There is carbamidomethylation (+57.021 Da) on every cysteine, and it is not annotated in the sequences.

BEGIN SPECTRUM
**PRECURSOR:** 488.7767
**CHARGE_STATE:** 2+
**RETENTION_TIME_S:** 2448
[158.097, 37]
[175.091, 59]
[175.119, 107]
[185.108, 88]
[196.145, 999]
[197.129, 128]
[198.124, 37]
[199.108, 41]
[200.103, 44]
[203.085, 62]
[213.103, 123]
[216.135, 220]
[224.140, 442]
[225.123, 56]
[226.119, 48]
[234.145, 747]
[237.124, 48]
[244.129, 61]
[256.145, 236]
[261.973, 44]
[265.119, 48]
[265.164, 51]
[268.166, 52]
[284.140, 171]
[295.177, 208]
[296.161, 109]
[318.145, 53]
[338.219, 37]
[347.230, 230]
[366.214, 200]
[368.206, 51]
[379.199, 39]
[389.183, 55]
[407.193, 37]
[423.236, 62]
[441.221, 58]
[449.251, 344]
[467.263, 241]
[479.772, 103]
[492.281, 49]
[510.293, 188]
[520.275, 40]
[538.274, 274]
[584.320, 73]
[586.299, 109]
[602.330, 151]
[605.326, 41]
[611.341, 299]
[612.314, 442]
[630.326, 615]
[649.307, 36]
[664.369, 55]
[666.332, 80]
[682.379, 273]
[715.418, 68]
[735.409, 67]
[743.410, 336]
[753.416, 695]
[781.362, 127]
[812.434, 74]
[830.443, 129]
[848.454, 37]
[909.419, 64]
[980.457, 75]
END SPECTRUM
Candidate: none found
Observed mass: 975.539 Da

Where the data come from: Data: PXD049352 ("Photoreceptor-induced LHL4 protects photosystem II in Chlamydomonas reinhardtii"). Origin (species): Chlamydomonas reinhardtii. The proteins were cleaved with trypsin. For these measurements the instrument was Orbitrap Exploris 480.